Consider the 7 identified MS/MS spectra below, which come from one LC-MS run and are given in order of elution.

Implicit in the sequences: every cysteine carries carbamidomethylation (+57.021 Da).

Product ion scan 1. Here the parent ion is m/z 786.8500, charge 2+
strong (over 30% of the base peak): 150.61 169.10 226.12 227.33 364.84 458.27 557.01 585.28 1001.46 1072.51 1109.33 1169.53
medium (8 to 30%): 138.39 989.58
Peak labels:
458.27 y4
1001.46 y10
1072.51 y11 +A
585.28 y12++ +P
169.10 internal-PA
226.12 internal-PAG
First choice: [Gln->pyro-Glu]-QYEPAGDADNAPVSR (0.90)

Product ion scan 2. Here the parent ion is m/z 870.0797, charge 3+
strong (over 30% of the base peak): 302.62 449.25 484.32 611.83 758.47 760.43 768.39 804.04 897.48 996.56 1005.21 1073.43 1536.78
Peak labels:
484.32 y4
760.43 y6 +FE
897.48 y7 +H
449.25 y7++
996.56 y8 +V
611.83 y10++ +PE
768.39 y13++ +PES
1073.43 b10
First choice: AQKGEDEDEAPESPEVHFEPVIR (0.90)

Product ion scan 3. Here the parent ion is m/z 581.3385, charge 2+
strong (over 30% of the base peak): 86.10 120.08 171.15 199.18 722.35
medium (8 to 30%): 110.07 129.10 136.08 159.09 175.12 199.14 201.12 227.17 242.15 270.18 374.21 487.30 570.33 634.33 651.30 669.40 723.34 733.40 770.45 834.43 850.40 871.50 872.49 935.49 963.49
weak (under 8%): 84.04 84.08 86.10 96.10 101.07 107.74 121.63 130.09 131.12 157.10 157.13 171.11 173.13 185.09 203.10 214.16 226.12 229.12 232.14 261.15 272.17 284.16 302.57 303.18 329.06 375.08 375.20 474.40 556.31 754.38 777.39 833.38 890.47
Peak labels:
175.12 y1 +R
232.14 y2 +G
303.18 y3 +A
374.21 y4 +A
487.30 y5 +L
634.33 y6 +M[Oxidation]
733.40 y7 +V
935.49 y9 +TT
227.17 b2 +LL
570.33 y6-CH4SO
669.40 y7-CH4SO
770.45 b7-H2O
199.18 a2
86.10 Imm-L/I
First choice: LLTTVM[Oxidation]LAAGR (0.99)

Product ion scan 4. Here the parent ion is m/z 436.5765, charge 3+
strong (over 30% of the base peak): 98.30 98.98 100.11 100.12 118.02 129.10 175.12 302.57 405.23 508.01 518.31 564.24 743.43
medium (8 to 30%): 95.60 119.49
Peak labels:
175.12 y1 +R
405.23 y3 +VM
518.31 y4 +I
564.24 b4
First choice: YRDELLIVMR (0.90)

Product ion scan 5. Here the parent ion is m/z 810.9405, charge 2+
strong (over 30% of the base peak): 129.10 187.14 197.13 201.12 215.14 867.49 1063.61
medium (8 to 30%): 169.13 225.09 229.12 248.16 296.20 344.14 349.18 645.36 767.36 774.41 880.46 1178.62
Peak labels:
248.16 y2 +TK
867.49 y7
1063.61 y9 +PV
1178.62 y10 +D
215.14 b2 +LT
129.10 y1-H2O
197.13 b2-H2O
296.20 b3-H2O
187.14 a2
201.12 internal-TV
229.12 internal-VE
First choice: LTVEDPVTIEYITK (0.90)

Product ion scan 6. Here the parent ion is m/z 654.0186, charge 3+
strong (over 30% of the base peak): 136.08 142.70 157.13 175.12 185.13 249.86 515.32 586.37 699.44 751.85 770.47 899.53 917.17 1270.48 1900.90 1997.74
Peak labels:
175.12 y1 +R
515.32 y4 +LNL
586.37 y5 +A
699.44 y6 +L
770.47 y7 +A
899.53 y8 +E
185.13 b2 +AL
157.13 a2
136.08 Imm-Y
First choice: ALELGDLGEYEALALNLR (0.90)

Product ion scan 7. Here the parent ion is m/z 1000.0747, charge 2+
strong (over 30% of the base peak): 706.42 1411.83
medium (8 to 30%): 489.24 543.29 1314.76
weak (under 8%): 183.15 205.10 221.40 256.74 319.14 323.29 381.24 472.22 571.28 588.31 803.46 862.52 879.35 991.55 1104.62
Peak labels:
862.52 y7
991.55 y8 +E
1104.62 y9 +L
1314.76 y11 +PL
1411.83 y12 +P
706.42 y12++
489.24 b5
588.31 b6 +V
472.22 b5-NH3
571.28 b6-NH3
205.10 internal-FG
319.14 internal-FGN
First choice: VAFGNVPPLLEIQVSFLR (0.90)

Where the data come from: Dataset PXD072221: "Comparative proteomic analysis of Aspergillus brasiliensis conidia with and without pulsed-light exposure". The specimen is from Aspergillus brasiliensis CBS 101740. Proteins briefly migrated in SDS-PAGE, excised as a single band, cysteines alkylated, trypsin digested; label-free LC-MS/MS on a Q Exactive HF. Sample details: strain: CBS 101740; material: conidia; treatment: pulsed light; dose: 1.24 J/cm2. Digestion enzyme: trypsin. MS used: Q Exactive HF.